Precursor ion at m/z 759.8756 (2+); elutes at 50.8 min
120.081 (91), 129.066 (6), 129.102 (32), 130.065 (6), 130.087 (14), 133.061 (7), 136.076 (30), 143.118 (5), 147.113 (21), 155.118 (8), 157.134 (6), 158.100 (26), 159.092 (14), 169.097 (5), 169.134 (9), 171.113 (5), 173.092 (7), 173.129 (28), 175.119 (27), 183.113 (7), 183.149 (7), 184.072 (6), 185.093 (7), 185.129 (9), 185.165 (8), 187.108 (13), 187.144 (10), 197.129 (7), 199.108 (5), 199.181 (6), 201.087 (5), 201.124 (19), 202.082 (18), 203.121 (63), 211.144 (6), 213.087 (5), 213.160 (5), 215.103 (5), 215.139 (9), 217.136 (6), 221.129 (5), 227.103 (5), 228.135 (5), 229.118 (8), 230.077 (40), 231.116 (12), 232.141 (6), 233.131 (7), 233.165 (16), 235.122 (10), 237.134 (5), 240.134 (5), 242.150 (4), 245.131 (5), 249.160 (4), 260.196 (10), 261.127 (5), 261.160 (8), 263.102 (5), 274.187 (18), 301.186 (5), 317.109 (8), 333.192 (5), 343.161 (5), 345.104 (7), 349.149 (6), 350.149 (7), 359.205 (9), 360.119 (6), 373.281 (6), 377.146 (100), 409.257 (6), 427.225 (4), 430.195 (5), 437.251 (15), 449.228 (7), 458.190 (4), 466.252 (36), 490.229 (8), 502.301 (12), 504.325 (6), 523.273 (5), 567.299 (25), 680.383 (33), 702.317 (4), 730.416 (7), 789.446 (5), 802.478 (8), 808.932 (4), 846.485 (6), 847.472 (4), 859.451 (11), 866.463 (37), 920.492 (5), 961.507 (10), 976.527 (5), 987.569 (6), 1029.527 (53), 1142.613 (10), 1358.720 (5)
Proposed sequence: NDFIYWLTPHGR [99%]
Molecular formula: C72H99N19O18; Error: -3.2 ppm; Organism: Mus musculus; Cleavage: one end was not made by the enzyme
Labelled peaks: 175.119 is y1, 232.141 is y2, 466.252 is y4, 567.299 is y5, 680.383 is y6, 866.463 is y7, 1029.527 is y8, 1142.613 is y9, 230.077 is b2, 377.146 is b3, 490.229 is b4, 449.228 is y4-NH3, 360.119 is b3-NH3, 202.082 is a2, 349.149 is a3, 171.113 is internal TP-CO, 187.144 is internal LT-CO, 197.129 is internal LT-H2O, 199.108 is internal TP, 215.139 is internal LT, 233.165 is internal FI-CO, 261.160 is internal FI, 263.102 is internal DF, 350.149 is internal YW, 120.081 is imm(F), 136.076 is imm(Y), 159.092 is imm(W)

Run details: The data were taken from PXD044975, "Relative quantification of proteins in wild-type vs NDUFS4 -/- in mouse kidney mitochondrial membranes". The sample is from Mus musculus. Conditions of this sample: material: kidney mitochondrial membranes; genotype: wild type; health: healthy; time: age 4-5 weeks. Digestion was done with trypsin. Which instrument and fragmentation? Q Exactive HF and HCD.